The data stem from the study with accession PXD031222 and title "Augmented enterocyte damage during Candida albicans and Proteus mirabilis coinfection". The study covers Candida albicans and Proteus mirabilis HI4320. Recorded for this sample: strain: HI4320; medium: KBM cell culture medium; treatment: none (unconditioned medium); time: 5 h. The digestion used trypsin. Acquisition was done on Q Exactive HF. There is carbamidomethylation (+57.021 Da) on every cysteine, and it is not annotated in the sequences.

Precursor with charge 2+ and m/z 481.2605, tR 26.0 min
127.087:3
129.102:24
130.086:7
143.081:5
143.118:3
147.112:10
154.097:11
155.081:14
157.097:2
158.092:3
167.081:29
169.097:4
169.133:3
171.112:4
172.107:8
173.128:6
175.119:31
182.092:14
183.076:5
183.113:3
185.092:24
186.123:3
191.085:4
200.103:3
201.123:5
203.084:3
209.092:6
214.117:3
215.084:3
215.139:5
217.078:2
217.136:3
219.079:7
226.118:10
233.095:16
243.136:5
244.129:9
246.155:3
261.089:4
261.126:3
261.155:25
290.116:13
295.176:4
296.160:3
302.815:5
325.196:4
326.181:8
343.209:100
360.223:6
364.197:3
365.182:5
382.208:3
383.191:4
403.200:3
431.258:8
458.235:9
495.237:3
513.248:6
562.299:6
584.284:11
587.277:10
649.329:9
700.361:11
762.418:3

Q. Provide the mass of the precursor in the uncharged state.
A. M = (m/z − 1.00728) × 2 = 960.506 Da.

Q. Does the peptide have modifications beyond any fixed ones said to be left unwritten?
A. The answer is no.

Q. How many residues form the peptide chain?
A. Number of residues: 9.

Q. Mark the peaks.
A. y(1) at 147.112 | y(2) at 261.155 | y(3) at 360.223 | y(4) at 431.258 | y(5) at 562.299 | y(6) at 649.329 | y(7) at 762.418 | b(2) at 200.103 | y(1)-H2O at 129.102 | y(1)-NH3 at 130.086 | y(2)-NH3 at 244.129 | b(2)-H2O at 182.092 | b(2)-NH3 at 183.076 | b(3)-H2O at 295.176 | b(3)-NH3 at 296.160 | b(4)-H2O at 382.208 | b(4)-NH3 at 383.191 | b(5)-H2O at 513.248 | b(6)-H2O at 584.284 | a(2) at 172.107 | internal-SMA at 290.116 | internal-ALSM at 403.200

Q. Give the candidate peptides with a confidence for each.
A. QALSMAVNK
Confidence: firm, 99%
Further peaks fit a co-eluting peptide: EMLEDPAR, charge 2, m/z 480.73; its peaks: y(1) at 175.119 | y(2) at 246.155 | b(2) at 261.089 | y(3) at 343.209 | y(4) at 458.235 | y(5) at 587.277 | y(6) at 700.361